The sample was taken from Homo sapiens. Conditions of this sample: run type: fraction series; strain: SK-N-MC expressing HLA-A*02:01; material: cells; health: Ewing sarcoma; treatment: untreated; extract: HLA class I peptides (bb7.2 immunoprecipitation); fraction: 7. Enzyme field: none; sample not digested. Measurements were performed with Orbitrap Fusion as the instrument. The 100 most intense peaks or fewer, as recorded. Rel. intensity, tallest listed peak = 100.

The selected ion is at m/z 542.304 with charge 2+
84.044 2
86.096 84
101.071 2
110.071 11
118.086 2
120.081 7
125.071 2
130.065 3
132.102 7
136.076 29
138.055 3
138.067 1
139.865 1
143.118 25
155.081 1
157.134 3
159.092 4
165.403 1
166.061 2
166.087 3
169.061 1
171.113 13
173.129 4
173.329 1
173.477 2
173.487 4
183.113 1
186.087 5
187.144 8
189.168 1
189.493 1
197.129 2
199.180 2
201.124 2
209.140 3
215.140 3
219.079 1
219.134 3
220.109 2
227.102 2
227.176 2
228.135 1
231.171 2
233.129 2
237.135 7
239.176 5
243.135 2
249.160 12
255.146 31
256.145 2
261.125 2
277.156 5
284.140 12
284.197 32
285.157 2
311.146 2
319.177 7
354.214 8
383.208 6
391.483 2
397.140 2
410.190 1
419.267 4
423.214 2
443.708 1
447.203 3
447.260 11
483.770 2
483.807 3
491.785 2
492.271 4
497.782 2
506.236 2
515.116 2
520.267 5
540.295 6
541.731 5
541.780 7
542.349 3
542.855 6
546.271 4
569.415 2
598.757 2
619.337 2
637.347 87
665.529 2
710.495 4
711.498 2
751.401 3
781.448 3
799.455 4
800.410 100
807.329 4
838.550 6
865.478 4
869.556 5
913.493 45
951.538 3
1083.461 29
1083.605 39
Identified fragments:
86.096,imm L/I
110.071,imm H
118.086,y1
136.076,imm Y
143.118,a2
159.092,imm W
171.113,b2
199.180,internal-LI-CO
227.176,internal-LI
233.129,internal-YP-CO
237.135,y2-H2O
249.160,internal-IY-CO
255.146,y2
256.145,internal-PW-CO
261.125,internal-YP
277.156,internal-IY
284.140,internal-PW
284.197,b3
319.177,y5²⁺
354.214,y3
383.208,internal-PWV
419.267,a4
423.214,internal-WVH
447.203,internal-YPW
447.260,b4
520.267,internal-PWVH
540.295,y4
546.271,internal-YPWV
637.347,y5
800.410,y6
913.493,y7
1083.605,precursor
Putative peptide: GLIYPWVHV - very strong, 99%
Modified residues: none
Formula: C55H78N12O11
Monoisotopic mass: 1082.5913 Da
Bond coverage: 7 of 8
Source protein: BLOC-2 complex member HPS3 (HPS3, Q969F9)
Protein positions: 835-843
Protein's organism: Homo sapiens